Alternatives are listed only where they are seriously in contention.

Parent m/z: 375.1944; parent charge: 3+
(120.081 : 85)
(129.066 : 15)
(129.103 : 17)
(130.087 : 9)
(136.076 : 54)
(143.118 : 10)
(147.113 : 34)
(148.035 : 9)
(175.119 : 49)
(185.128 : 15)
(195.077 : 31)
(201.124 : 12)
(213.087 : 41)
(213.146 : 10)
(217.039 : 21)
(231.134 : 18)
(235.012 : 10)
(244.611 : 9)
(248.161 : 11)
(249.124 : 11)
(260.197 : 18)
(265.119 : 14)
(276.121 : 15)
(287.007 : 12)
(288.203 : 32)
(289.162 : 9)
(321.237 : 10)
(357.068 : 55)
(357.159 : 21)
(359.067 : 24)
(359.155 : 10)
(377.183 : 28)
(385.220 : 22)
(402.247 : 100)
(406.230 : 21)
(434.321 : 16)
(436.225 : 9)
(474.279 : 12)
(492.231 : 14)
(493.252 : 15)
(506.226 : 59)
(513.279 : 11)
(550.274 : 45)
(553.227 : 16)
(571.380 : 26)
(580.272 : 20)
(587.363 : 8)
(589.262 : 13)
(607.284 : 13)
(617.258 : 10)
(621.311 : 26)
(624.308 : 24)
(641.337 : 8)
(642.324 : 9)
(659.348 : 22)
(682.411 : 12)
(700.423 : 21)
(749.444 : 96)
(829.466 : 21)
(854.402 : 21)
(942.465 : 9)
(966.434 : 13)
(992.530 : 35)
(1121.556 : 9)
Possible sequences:
1. MYEEHLK(+8.01)R(+10.01) [98%]
PTMs: a heavy SILAC label on K7 and a heavy SILAC label on R8; Elemental formula: C36[13C]12H76N8[15N]6O14S; Theoretical neutral mass: 1122.5611 Da; Error: +0.3 ppm; Protein's organism: Homo sapiens; Neutral mass: 1122.561 Da; Residues whose order the peaks leave open: none
Peak assignments: 136.076 (Y immonium); 185.128 (y1); 321.237 (y2); 406.230 (y6-H2O(2+)); 434.321 (y3); 571.380 (y4); 682.411 (y5-H2O); 700.423 (y5); 829.466 (y6); 992.530 (y7)

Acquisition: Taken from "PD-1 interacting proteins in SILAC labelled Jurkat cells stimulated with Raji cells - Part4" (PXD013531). Taxon: Homo sapiens. Conditions of this sample: strain: Jurkat T cells with heavy-labelled Raji B cells; material: PD-1-OST affinity-purified complexes from cell lysate; extract: Strep-Tactin affinity purification. Proteins were subjected to digestion with trypsin. Instrument = Orbitrap Fusion Lumos. Fragments with a clear isotope pattern were recalculated as singly charged ions.